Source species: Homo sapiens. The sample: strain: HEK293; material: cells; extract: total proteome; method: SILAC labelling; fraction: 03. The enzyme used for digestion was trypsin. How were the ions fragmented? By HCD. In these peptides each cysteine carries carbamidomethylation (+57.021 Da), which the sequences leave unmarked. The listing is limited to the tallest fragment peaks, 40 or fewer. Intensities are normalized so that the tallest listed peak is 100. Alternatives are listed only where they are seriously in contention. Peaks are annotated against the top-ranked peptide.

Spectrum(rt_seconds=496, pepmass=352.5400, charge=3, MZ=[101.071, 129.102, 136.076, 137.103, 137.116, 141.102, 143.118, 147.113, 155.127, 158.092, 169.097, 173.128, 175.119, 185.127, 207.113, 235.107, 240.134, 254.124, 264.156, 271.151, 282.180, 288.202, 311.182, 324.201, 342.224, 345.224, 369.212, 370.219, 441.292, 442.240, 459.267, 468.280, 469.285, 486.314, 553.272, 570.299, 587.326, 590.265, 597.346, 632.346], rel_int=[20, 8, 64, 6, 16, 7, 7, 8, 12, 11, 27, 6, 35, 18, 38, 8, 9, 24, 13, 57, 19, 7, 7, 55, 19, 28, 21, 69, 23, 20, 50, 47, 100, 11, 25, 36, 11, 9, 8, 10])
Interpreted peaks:
175.119 y1
288.202 y2
345.224 y3
459.267 y4
587.326 y5
271.151 b2
370.219 b3
469.285 b4
597.346 b5
158.092 y1-NH3
442.240 y4-NH3
570.299 y5-NH3
254.124 b2-NH3
342.224 a3
441.292 a4
101.071 immonium Q
Ranking:
  NRVVQNGLR 0.99
Formula: C43H78N18O13
Theoretical neutral mass: 1054.5996 Da
Error: -1.3 ppm
Matched intensity: 54%
Backbone bonds with an ion: 7 of 8
From protein: Histone-lysine N-methyltransferase EHMT1 (EHMT1, Q9H9B1)
Organism: Homo sapiens